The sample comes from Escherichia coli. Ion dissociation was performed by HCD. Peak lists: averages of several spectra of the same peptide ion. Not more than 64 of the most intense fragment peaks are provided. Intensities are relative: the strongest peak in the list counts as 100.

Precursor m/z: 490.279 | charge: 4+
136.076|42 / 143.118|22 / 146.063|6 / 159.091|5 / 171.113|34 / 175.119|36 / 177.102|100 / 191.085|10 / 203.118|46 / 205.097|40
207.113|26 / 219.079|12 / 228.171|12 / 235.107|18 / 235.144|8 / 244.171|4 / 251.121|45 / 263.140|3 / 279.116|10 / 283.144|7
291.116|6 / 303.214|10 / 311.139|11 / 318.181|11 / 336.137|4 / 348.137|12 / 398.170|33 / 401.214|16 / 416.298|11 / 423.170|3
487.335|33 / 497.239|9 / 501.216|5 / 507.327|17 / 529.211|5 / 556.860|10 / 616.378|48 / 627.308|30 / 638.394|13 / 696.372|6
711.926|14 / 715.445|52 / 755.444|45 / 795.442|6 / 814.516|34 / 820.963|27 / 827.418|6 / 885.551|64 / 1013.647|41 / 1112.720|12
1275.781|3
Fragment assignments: y1 175.119, y2 303.214, y3 416.298, y4 487.335, y4++ 244.171, y5 616.378, y6 715.445, y7 814.516, y8 885.551, y9 1013.647, y9++ 507.327, y10 1112.720, y10++ 556.860, y11 1275.781, y11++ 638.394, y12++ 711.926, y13++ 755.444, y14++ 820.963, b2 171.113, b3 318.181, a2 143.118, internal GF-CO 177.102, internal MS-CO 191.085, internal GF 205.097, internal SF-CO 207.113, internal MS 219.079, internal VK 228.171, internal SF 235.107, internal YV-CO 235.144, internal FM-CO 251.121, internal YV 263.140, internal FM 279.116, internal FY-CO 283.144, internal FY 311.139, internal GFM 336.137, internal SFY 398.170, internal GFMS 423.170, internal SFYV 497.239, internal MSFY 529.211, imm(Y) 136.076
Sequence: LGFMSFYVKAVVEALKR
Estimated confidence: 99%
PTMs: none
Elemental formula: C93H148N22O22S
Matched intensity: 87%
Backbone bonds with an ion: 15 of 16
Taxon: Escherichia coli